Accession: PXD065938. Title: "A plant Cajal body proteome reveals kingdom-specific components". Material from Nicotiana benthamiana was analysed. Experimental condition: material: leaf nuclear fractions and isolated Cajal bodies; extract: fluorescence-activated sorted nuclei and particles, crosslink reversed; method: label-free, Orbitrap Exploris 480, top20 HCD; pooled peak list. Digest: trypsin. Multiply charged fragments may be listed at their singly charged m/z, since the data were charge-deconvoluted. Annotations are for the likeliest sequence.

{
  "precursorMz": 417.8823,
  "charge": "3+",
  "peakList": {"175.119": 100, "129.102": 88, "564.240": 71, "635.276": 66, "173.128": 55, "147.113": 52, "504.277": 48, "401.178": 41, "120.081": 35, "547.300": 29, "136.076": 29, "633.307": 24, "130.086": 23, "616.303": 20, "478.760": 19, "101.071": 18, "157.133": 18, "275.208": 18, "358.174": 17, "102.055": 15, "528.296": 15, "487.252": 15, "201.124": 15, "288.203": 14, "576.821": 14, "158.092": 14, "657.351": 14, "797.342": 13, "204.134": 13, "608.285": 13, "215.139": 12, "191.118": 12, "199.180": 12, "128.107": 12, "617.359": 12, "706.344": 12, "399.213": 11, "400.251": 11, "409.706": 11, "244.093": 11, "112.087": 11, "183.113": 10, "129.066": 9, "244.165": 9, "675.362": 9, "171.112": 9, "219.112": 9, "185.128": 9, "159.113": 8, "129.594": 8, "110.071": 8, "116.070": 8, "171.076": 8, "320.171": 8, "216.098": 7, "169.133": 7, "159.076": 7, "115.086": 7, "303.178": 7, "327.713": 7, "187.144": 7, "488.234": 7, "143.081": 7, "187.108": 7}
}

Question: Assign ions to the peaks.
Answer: 147.11 y1+ +K, 275.21 y2+ +K, 504.28 y4+ +ND, 617.36 y5+ +I, 320.17 b2+ +RY, 564.24 b4+ +ED, 635.28 b5+ +A, 129.10 y1-H2O+, 130.09 y1-NH3+, 129.59 y2-NH3++, 187.11 y3-NH3++, 487.25 y4-NH3+, 358.17 int NDK, 102.06 E immonium, 112.09 R-NH3 immonium, 136.08 Y immonium

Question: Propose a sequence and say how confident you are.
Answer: RYEDAINDKK
Probability: 99%

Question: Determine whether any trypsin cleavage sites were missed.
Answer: Missed cleavage count: 2; located after R1 and K9.